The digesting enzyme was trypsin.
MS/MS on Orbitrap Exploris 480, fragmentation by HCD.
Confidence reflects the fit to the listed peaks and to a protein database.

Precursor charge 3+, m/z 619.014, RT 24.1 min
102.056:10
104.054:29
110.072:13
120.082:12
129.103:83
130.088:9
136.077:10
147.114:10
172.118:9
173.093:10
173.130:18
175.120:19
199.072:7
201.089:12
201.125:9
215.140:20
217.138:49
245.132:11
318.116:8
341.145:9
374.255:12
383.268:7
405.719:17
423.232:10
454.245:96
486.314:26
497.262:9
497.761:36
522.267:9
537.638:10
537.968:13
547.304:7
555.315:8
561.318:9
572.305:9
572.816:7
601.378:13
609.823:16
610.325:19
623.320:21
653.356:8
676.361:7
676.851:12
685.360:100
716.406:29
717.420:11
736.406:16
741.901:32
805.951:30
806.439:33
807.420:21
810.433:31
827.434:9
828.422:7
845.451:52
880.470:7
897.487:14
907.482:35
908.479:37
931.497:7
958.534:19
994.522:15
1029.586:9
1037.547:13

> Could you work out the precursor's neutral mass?
1854.020 Da. Working: subtract the proton mass 1.00728 from the m/z, then multiply by 3.

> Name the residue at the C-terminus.
Residue: arginine (R).

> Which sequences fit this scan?
1. MIKLPENAIEDQVAKR | near certain

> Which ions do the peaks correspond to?
102.056: Imm-E, 104.054: Imm-M, 175.120: y1, 217.138: a2, 245.132: b2, 341.145: PEN internal, 374.255: y3, 423.232: y7^2+, 486.314: b4, 537.638: y14^3+, 537.968: y14^3+ isotope, 572.305: y10^2+, 601.378: y5, 676.361: y12-18^2+, 676.851: y12-17^2+, 685.360: y12^2+, 716.406: y6, 741.901: y13^2+, 805.951: y14^2+, 827.434: y7-18, 828.422: y7-17, 845.451: y7, 880.470: b8-17, 897.487: b8, 958.534: y8, 1029.586: y9